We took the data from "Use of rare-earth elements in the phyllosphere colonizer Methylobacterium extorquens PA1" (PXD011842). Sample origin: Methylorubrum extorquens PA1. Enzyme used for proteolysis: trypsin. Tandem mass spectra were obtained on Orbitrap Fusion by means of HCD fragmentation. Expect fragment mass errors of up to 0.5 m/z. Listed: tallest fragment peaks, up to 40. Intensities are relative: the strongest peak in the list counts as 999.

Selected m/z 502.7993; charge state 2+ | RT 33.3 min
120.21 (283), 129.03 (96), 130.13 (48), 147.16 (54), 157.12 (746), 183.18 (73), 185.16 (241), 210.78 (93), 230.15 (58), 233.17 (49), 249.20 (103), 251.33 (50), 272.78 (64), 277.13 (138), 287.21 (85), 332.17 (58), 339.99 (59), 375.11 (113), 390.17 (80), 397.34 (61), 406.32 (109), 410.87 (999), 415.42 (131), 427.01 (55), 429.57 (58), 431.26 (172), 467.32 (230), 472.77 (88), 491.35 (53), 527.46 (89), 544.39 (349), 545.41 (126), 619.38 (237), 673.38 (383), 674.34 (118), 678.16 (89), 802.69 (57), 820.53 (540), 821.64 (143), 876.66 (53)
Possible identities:
- ALFEIQRK	99%
Mods: none
Theoretical neutral mass: 1003.5815 Da
Precursor error: +2.6 ppm
Bond coverage: 6 of 7
Labelled peaks:
mz,ion
120.21,immonium F
129.03,y1-H2O+
147.16,y1+
157.12,a2+
185.16,b2+
272.78,y4++
332.17,b3+
410.87,y6++
431.26,y3+
467.32,y7++
544.39,y4+
545.41,y4+ M+1
673.38,y5+
674.34,y5+ M+1
820.53,y6+
821.64,y6+ M+1